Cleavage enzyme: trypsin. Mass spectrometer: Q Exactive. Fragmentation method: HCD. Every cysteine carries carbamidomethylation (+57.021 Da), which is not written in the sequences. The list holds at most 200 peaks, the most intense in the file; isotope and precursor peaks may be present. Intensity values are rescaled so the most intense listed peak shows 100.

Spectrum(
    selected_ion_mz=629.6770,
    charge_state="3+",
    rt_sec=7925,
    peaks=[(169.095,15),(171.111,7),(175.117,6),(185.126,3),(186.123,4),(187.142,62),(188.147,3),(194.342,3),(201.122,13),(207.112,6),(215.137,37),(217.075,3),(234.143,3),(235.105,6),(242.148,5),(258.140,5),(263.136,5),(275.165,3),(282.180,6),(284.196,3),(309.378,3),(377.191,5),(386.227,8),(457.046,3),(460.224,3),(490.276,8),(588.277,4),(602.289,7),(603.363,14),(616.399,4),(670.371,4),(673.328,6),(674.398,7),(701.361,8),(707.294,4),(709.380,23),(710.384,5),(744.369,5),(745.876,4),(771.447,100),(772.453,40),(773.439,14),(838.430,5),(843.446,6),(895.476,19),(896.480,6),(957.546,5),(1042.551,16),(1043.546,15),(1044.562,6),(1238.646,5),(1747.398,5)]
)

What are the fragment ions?
  175.12 y1 +R
  377.19 y3 +MA
  490.28 y4 +L
  603.36 y5 +L
  674.40 y6 +A
  771.45 y7 +P
  386.23 y7++
  957.55 y9 +SV
  171.11 b2 +VA
  588.28 b6
  701.36 b7 +L
  282.18 int. PAL
  772.45 y7 M+1

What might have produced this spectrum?
VAVCSALAASSVPALLMAR
Probability correct: 0.99